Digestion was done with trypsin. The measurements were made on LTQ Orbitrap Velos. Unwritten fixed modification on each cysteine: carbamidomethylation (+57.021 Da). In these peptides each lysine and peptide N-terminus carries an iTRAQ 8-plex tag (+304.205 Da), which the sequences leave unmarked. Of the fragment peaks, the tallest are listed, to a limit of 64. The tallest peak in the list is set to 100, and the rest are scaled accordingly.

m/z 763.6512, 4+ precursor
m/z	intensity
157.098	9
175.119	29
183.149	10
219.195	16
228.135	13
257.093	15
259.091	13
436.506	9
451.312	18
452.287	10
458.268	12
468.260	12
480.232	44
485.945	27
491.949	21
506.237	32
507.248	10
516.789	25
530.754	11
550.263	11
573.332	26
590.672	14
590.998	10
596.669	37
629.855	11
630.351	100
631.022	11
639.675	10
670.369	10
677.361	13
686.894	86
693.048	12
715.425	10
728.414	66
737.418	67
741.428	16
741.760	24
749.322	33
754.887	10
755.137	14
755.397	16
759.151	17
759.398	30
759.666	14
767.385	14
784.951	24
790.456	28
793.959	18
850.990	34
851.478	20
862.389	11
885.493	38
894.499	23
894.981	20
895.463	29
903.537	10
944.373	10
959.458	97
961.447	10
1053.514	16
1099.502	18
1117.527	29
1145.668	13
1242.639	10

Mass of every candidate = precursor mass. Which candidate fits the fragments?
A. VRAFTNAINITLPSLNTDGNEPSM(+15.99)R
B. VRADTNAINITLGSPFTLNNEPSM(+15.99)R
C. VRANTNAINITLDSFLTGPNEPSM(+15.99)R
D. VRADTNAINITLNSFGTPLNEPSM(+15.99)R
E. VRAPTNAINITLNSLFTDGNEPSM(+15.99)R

Answer: D

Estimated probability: 0.99
Peak labels:
y1: 175.12
internal IN: 228.14
y8^2+: 480.23
y4: 506.24
b7^2+: 516.79
y9^2+: 530.75
y10-18^2+: 550.26
b8^2+: 573.33
b9^2+: 630.35
b10^2+: 686.89
b11-18^2+: 728.41
b11^2+: 737.42
y6: 749.32
precursor-18^4+: 759.15
precursor-17^4+: 759.40
b12-18^2+: 784.95
b12^2+: 793.96
b14-18^2+: 885.49
b14^2+: 894.50
y8-64: 895.46
y8: 959.46
y10: 1117.53